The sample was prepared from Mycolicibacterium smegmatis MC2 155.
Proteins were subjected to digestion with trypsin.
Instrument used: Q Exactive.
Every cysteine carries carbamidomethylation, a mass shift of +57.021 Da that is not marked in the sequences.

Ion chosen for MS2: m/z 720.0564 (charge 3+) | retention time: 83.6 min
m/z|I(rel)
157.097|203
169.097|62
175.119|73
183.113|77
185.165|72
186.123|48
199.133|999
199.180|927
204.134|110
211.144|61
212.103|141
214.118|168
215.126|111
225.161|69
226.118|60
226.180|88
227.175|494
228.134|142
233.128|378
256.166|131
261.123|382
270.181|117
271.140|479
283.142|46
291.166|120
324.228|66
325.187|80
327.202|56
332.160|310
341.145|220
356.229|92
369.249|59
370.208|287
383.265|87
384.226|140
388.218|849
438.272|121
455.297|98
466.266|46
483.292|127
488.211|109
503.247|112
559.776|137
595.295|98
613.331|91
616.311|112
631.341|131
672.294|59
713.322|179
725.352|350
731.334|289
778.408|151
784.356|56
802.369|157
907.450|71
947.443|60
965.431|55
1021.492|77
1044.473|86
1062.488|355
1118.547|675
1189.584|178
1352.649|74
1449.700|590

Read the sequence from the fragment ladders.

Precursor m/z 720.0564, charge 3+, neutral mass 2157.147 Da.

y series (read from the C-terminus; start 19.018, water plus a proton):
y2 204.134: +185.116 = a gap (could be G + K, in either order)
y3 291.166: +87.032 = S
y4 388.218: +97.052 = P
y5 503.247: +115.029 = D
y6 631.341: +128.094 = K
y7 778.408: +147.067 = F
y8 907.450: +129.042 = E
y9 1021.492: +114.042 = N
y10 1118.547: +97.055 = P
y11 1189.584: +71.037 = A
y12 1352.649: +163.065 = Y
y13 1449.700: +97.051 = P
MH+ - last y ion: 708.45 = a gap (residues unknown)

b series, read from the N-terminus, starting from a proton (1.007):
b2 227.175: +226.168 = a gap consistent with L/I + L/I
b(n) 383.265: +156.090 = a gap (could be R, or G + V, in either order)

Across the two ladders, b 383.265 to the complement of y 1449.700: 326.20 = a gap (residues unknown)

These steps get as far as <226.168><156.090><326.20>PYAPNEFKDPS<185.116>, leaving the gaps open.

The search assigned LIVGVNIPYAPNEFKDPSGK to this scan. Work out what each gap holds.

226.168 = LI (calculated 226.168)
156.090 = VG (calculated 156.090)
326.20 = VNI (calculated 326.195)
185.116 = GK (calculated 185.116)
The peptide's calculated mass is 2157.147 Da.

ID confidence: 99%
Fragment assignments: {"157.097": "int(VG)", "169.097": "int(AP)", "186.123": "y2-H2O", "199.180": "a2", "204.134": "y2", "211.144": "int(IP)", "212.103": "int(PN)", "214.118": "int(VN)", "227.175": "b2", "228.134": "int(NI)", "233.128": "int(PY-CO)", "256.166": "int(VGV)", "261.123": "int(PY)", "270.181": "int(IVG)", "271.140": "int(GVN)", "283.142": "int(APN)", "291.166": "y3", "325.187": "int(NIP)", "327.202": "int(VNI)", "332.160": "int(PYA)", "341.145": "int(PNE)", "369.249": "int(IVGV)", "370.208": "y4-H2O", "383.265": "b4", "384.226": "int(GVNI)", "388.218": "y4", "488.211": "int(PNEF)", "503.247": "y5", "559.776": "y10^2", "595.295": "y11^2", "613.331": "y6-H2O", "616.311": "int(PNEFK)", "631.341": "y6", "672.294": "int(PYAPNE)", "725.352": "y13^2", "731.334": "int(PNEFKD)", "778.408": "y7", "907.450": "y8", "1021.492": "y9", "1118.547": "y10", "1189.584": "y11", "1352.649": "y12", "1449.700": "y13"}